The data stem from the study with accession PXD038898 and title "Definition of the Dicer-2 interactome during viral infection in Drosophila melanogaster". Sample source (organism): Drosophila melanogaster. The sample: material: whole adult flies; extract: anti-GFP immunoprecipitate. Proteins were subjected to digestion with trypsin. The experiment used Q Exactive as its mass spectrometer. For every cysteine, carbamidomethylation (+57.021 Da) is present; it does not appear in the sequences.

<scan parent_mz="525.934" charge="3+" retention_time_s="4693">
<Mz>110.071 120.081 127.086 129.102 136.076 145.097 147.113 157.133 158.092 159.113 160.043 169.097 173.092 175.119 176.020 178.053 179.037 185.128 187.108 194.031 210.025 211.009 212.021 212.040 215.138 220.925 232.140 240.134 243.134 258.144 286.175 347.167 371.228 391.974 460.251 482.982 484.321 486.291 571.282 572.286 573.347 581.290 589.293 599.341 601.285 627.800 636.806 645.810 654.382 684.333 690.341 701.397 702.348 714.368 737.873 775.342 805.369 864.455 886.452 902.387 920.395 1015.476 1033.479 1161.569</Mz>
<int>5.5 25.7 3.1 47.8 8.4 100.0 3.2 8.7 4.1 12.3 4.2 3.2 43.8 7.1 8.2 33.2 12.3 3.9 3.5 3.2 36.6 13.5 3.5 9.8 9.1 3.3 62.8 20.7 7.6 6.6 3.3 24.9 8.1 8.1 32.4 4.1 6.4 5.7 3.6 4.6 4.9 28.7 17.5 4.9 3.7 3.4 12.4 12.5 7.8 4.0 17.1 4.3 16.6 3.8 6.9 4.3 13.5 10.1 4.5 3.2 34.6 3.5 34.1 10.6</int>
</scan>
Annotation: 175.119 (y1), 232.140 (y2), 460.251 (y4), 589.293 (y5), 158.092 (y1-17), 571.282 (y5-18)
Assignment: REVGSGKWSEEVGR - 0.90
PTMs: none; Calculated monoisotopic mass: 1574.7801 Da; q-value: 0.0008; Protein match: trypsin (EG:9D2.4, O76920); Taxon: Drosophila melanogaster; Neutral mass: 1574.780 Da; Residues whose order the peaks leave open: R1-S9, E11-V12